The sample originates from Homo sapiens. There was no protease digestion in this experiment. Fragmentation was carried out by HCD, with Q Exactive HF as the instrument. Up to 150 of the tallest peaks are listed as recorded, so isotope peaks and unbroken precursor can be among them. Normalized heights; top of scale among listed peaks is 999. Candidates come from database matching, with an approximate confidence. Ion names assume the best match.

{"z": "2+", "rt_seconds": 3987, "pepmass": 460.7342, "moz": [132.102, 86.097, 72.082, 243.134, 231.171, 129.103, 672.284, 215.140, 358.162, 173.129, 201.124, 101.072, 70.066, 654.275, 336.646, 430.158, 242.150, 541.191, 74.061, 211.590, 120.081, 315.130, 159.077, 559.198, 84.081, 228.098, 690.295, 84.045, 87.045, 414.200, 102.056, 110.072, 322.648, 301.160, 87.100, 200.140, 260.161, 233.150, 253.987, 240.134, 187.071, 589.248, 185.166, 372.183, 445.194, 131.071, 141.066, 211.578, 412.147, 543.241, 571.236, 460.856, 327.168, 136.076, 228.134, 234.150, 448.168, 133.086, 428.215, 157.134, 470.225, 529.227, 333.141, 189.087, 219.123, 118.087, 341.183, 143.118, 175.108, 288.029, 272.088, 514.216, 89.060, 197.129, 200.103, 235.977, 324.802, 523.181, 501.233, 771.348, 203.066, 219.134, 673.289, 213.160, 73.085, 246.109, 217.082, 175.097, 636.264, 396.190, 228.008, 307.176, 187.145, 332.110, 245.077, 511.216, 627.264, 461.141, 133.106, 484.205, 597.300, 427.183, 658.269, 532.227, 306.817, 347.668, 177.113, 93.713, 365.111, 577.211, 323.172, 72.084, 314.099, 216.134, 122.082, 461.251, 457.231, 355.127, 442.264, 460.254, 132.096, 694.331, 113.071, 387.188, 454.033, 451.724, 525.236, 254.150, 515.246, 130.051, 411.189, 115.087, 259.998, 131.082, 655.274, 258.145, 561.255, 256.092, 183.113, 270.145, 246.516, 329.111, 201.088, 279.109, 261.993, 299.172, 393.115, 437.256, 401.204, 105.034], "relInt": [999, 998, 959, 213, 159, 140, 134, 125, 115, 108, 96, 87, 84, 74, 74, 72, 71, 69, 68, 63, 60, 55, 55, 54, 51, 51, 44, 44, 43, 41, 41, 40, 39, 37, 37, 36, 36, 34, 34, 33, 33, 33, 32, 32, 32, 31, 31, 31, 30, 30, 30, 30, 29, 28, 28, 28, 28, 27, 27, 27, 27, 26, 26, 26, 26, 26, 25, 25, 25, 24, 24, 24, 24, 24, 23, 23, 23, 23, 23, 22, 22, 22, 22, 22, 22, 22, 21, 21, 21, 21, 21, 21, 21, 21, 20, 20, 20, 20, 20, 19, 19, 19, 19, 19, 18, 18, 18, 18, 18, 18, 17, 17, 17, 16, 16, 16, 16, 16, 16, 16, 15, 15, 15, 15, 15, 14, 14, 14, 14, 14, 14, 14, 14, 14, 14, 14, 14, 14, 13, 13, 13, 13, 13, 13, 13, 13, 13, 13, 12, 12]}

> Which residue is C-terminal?
Leucine or isoleucine, written L/I.

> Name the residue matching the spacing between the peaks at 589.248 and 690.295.
The observed gap, 101.047, agrees with the residue mass of threonine (T), 101.048.

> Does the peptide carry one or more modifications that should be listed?
No, none to report.

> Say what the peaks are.
132.102 y1 +L; 231.171 y2 +V; 243.134 b2 +LE; 358.162 b3 +D; 445.194 b4 +S; 532.227 b5 +S; 589.248 b6 +G; 690.295 b7 +T; 213.160 y2-H2O; 427.183 b4-H2O; 514.216 b5-H2O; 571.236 b6-H2O; 672.284 b7-H2O; 771.348 b8-H2O; 215.140 a2; 561.255 a6; 451.724 precursor-H2O 2+; 131.082 int. GT-CO; 141.066 int. GT-H2O; 159.077 int. GT; 173.129 int. TV-CO; 183.113 int. TV-H2O; 201.124 int. TV; 203.066 int. DS; 217.082 int. ED-CO; 228.098 int. SGT-H2O; 240.134 int. GTV-H2O; 245.077 int. ED; 246.109 int. SGT; 258.145 int. GTV; 314.099 int. EDS-H2O; 332.110 int. EDS; 333.141 int. SSGT; 72.082 imm(V); 74.061 imm(T); 84.045 imm(E-H2O); 86.097 imm(L/I); 102.056 imm(E); 73.085 imm(V) isotope; 87.100 imm(L/I) isotope; 133.106 y1 isotope; 673.289 b7-H2O isotope

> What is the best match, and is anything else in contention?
{"LEDSSGTVL": "almost certain"}

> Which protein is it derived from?
Angiomotin-like protein 2 (AMOTL2, Q9Y2J4), residues 4 to 12.

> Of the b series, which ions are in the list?
b2, b3, b4, b5, b6 and b7.

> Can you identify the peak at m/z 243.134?
Ion b2 is the peak at m/z 243.134: the first 2 residues (LE), charge 1+.